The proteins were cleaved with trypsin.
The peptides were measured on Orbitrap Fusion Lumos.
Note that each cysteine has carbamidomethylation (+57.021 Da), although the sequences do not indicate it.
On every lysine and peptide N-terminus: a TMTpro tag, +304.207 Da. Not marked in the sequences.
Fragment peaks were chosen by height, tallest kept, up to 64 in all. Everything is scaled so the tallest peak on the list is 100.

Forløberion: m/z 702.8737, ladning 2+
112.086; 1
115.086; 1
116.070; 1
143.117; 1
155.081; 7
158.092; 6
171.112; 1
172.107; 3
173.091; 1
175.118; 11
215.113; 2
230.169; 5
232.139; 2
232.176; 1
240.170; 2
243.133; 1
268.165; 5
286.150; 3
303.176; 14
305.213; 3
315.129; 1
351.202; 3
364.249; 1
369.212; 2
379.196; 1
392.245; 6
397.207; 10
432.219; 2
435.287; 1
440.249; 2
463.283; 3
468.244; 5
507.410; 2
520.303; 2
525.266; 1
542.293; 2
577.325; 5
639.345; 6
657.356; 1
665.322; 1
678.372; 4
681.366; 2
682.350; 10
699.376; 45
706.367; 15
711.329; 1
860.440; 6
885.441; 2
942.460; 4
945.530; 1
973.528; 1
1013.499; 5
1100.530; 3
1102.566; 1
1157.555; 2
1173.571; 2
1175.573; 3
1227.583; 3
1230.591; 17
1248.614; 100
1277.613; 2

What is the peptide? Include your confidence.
{"SAGGEPGLEAGR": "confident"}

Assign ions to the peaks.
{"immonium R-NH3": 112.09, "int(GL-CO)": 143.12, "int(PG)": 155.08, "y1-NH3+": 158.09, "int(GL)": 171.11, "y1+": 175.12, "y2-NH3+": 215.11, "y2+": 232.14, "int(LE)": 243.13, "int(PGL)": 268.17, "y3-NH3+": 286.15, "y3+": 303.18, "tag ion": 305.21, "int(AGGE)": 315.13, "a1+": 364.25, "b1+": 392.25, "int(EPGL)": 397.21, "y4+": 432.22, "a2+": 435.29, "b2+": 463.28, "int(PGLEA)": 468.24, "b3+": 520.30, "int(PGLEAG)": 525.27, "b4+": 577.33, "a5+": 678.37, "y7-H2O+": 681.37, "y7-NH3+": 682.35, "y7+": 699.38, "b5+": 706.37, "b7+": 860.44, "y9+": 885.44, "y10+": 942.46, "a8+": 945.53, "b8+": 973.53, "y11+": 1013.50, "b9+": 1102.57}

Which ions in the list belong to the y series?
y1, y2, y3, y4, y7, y9, y10 and y11.

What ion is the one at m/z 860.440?
m/z 860.440 is due to b7+, that is, the first 7 residues (SAGGEPG), charge 1+.

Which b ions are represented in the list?
b1, b2, b3, b4, b5, b7, b8 and b9.